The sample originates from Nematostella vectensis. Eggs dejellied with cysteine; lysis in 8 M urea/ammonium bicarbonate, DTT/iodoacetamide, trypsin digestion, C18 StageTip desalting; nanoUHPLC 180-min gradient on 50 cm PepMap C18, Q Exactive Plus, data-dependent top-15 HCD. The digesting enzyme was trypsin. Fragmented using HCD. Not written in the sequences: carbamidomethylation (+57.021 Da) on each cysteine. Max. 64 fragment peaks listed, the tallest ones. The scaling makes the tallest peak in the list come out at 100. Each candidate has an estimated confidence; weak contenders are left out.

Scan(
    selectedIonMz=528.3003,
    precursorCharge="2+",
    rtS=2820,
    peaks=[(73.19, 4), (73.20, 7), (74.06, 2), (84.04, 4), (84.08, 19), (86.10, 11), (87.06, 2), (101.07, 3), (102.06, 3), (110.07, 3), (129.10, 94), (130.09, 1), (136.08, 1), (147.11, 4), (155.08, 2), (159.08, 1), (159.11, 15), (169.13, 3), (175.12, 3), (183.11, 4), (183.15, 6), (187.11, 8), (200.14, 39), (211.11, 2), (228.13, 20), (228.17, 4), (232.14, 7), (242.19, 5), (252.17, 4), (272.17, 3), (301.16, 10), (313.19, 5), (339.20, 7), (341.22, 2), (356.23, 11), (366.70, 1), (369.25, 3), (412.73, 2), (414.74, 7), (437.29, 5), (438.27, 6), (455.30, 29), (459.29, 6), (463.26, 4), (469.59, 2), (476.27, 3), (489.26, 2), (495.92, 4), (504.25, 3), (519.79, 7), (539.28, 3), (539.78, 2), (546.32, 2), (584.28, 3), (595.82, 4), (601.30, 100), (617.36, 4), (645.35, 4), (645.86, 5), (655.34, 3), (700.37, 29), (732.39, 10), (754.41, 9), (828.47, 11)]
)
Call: NLKVPGSQGR
Match confidence: secure
Competing matches: -
Elemental formula: C44H78N16O14
Protein: Large ribosomal subunit protein uL22 (NEMVEDRAFT_v1g162224, A7RSF0)
Location: 75-84
Protein's organism: Nematostella vectensis
Measured neutral mass: 1054.586 Da
Residues the ladder does not order: N1-L2, G6-Q8
Fragment assignments:
84.04 → imm Q-NH3
84.08 → imm K-NH3
86.10 → imm L/I
87.06 → a1+
101.07 → imm Q
155.08 → int. PG
175.12 → y1+
200.14 → a2+
211.11 → b2-NH3+
228.13 → b2+
228.17 → int. KV
232.14 → y2+
242.19 → int. LK
301.16 → y6++
339.20 → b3-NH3+
356.23 → b3+
414.74 → y8++
437.29 → b4-H2O+
438.27 → b4-NH3+
455.30 → b4+
504.25 → y5+
519.79 → precursor-NH3++
584.28 → y6-NH3+
601.30 → y6+
700.37 → y7+
828.47 → y8+